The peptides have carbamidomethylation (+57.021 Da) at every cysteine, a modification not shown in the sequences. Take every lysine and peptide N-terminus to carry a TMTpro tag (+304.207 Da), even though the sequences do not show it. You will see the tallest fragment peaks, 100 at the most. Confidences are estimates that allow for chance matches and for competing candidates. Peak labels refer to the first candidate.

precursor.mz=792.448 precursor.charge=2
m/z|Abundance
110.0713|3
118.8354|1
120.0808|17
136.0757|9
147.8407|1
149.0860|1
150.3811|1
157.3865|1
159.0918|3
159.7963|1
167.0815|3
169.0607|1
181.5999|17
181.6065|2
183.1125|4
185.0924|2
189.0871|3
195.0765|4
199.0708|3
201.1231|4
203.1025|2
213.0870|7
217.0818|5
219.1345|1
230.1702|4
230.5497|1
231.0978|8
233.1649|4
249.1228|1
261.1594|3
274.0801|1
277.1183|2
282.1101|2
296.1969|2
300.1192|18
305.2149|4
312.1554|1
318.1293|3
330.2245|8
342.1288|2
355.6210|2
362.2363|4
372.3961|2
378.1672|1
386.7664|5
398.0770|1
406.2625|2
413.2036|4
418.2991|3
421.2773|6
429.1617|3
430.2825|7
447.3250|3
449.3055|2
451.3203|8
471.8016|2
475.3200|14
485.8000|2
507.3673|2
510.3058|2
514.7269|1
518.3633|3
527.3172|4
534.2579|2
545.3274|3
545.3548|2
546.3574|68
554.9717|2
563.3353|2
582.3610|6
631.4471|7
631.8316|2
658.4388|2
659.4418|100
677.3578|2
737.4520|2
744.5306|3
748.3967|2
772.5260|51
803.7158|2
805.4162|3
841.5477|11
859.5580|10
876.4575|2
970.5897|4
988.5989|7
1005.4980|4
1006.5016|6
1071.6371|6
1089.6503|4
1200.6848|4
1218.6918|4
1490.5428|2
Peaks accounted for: b4 659.4418, b3 546.3574, b5 772.5260, SET-H2O internal 300.1192, F immonium 120.0808, b2 475.3200, b6-H2O 841.5477, b6 859.5580, ET internal 231.0978, ET-H2O internal 213.0870, b7 988.5989, a4 631.4471, b8-H2O 1071.6371, SE internal 217.0818, b1 362.2363, b9 1218.6918, y2-H2O 201.1231, tag ion 305.2149, b8 1089.6503, b7-H2O 970.5897, b9-H2O 1200.6848, FL-CO internal 233.1649, a5 744.5306, SE-CO internal 189.0871, SET internal 318.1293, FL internal 261.1594, a2 447.3250, SE-H2O internal 199.0708, a3 518.3633, ET-CO internal 203.1025, EF internal 277.1183, y2 219.1345, TEF internal 378.1672, EF-CO internal 249.1228
Top candidate: GLAILSETEFLS [confident]
Modifications: only the fixed ones
Formula: C66[13C]7H119N13[15N]2O23
Theoretical neutral mass: 1582.8779 Da
Explained intensity: 69%
Backbone bonds with an ion: 10 of 11
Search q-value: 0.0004
Precursor neutral mass: 1582.881 Da

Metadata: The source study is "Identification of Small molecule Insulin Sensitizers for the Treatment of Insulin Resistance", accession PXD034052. The biological material was derived from Mus musculus. Recorded for this sample: multiplex: pooled TMTpro-16plex channels of mixed experimental conditions. The digestion used trypsin. Spectra from Orbitrap Eclipse, fragmentation method HCD.